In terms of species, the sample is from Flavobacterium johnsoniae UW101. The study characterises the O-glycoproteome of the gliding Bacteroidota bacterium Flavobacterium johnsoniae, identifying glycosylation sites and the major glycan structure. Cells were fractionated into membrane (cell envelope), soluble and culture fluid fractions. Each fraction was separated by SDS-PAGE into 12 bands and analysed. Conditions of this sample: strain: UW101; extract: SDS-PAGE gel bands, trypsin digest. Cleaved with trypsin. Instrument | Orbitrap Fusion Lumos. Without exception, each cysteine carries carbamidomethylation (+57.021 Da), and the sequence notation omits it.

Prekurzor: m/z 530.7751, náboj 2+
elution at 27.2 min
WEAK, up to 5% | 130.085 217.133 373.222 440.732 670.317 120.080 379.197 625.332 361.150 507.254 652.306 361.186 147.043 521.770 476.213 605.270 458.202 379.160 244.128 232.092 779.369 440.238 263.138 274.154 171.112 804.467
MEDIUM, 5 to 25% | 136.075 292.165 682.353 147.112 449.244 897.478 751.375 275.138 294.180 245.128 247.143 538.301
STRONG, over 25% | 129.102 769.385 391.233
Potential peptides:
  YKSGSFPFK (prob. 0.99)
Bonds covered: 8 of 8 | Taxon: Flavobacterium johnsoniae | Stretches of unproven order: none
What each peak is:
  120.080 immonium F
  129.102 y1-H2O
  130.085 y1-NH3
  136.075 immonium Y
  147.112 y1
  217.133 int. FP-CO
  232.092 int. SGS
  245.128 int. FP
  274.154 b2-H2O
  275.138 b2-NH3
  292.165 b2
  294.180 y2
  361.186 b3-H2O
  373.222 y3-H2O
  379.160 int. SGSF
  379.197 b3
  391.233 y3
  440.238 y8-H2O²⁺
  440.732 y8-NH3²⁺
  449.244 y8²⁺
  521.770 precursor-H2O²⁺
  538.301 y4
  625.332 y5
  652.306 b6-H2O
  670.317 b6
  682.353 y6
  751.375 y7-H2O
  769.385 y7
  897.478 y8